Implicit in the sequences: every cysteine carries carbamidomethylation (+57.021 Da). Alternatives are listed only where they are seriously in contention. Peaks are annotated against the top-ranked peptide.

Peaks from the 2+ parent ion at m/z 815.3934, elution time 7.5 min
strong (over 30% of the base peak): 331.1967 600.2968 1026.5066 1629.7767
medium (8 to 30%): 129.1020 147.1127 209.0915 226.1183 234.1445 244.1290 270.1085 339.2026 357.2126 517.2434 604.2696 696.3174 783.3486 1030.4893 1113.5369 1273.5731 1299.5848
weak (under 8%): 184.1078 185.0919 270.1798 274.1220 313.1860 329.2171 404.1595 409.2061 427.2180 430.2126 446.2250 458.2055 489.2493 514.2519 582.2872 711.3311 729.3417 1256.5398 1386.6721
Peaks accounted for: 129.1020 is y1-H2O+, 147.1127 is y1+, 185.0919 is int(SP), 226.1183 is b2-H2O+, 234.1445 is y2+, 244.1290 is b2+, 270.1085 is int(PGD), 274.1220 is int(LC), 313.1860 is y3-H2O+, 329.2171 is a3+, 331.1967 is y3+, 339.2026 is b3-H2O+, 357.2126 is b3+, 427.2180 is int(PLSE), 446.2250 is y4+, 458.2055 is int(LCSP), 489.2493 is a4+, 517.2434 is b4+, 582.2872 is y6-H2O+, 600.2968 is y6+, 604.2696 is b5+, 711.3311 is y7-H2O+, 729.3417 is y7+, 1026.5066 is y10+, 1030.4893 is b9+, 1113.5369 is y11+, 1256.5398 is y12-NH3+, 1273.5731 is y12+, 1299.5848 is b12+, 1629.7767 is precursor+
Sequence: DKLCSPLSEPGDPSK, probability 99%
Mods: only the fixed ones
Monoisotopic mass: 1628.7716 Da
Precursor mass error: +0.4 ppm
Bond coverage: 10 of 14
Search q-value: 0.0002

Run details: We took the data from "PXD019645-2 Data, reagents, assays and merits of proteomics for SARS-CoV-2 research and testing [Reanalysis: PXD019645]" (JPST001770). Protease: trypsin. What were the spectra measured on? Orbitrap Fusion Lumos.